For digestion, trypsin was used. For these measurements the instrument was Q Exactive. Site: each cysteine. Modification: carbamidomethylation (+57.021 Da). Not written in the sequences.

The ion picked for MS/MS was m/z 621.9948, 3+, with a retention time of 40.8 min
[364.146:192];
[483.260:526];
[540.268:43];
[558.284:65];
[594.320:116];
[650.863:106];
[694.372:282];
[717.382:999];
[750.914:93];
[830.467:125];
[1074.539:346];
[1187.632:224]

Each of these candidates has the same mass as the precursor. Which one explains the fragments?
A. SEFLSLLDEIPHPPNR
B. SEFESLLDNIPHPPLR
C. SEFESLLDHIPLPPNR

Answer A: SEFLSLLDEIPHPPNR. The b and y ion matches total 10 for A, 2 for B and 3 for C.

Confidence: 99%
What each peak is: b3 at 364.146 | y4 at 483.260 | y10 2+ at 594.320 | y11 2+ at 650.863 | y12 2+ at 694.372 | y6 at 717.382 | y13 2+ at 750.914 | y7 at 830.467 | y9 at 1074.539 | y10 at 1187.632